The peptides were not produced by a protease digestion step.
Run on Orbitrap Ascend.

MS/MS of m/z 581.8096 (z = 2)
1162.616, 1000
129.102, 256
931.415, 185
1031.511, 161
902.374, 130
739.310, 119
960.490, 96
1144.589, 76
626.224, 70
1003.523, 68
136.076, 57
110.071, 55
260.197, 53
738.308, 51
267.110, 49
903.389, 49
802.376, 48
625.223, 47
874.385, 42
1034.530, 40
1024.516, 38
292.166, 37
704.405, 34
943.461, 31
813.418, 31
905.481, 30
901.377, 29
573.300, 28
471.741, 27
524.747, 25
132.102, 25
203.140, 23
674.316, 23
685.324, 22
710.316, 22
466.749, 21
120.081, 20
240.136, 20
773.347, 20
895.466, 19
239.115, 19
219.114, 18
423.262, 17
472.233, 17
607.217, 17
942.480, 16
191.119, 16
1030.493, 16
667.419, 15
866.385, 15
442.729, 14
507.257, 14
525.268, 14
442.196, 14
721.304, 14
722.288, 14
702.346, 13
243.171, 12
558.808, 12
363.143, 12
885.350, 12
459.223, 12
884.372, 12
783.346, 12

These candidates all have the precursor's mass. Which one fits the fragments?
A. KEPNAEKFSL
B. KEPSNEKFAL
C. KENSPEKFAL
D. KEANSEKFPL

Option C, KENSPEKFAL. b and y ions matched to peaks: 4 for A, 8 for B, 10 for C and 4 for D.

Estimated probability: 0.99
Fragment ions:
ion	m/z
y1 +L	132.102
y2 +A	203.140
y6	704.405
y8 +NS	905.481
y9 +E	1034.530
b4	459.223
b6 +PE	685.324
b7 +K	813.418
b8 +F	960.490
b9 +A	1031.511
b2-H2O	240.136
b4-NH3	442.196
b8-H2O	942.480
b8-NH3	943.461
b8-H2O^2	471.741
b8-NH3^2	472.233
b9-H2O^2	507.257
prec-NH3^2	573.300
prec	1162.616
imm. F	120.081
Likely also present: HENEDIYKL, charge 2, m/z 580.78; its peaks: y2 260.197, b2 267.110, y3 423.262, b5 625.223, b6 738.308, b7 901.377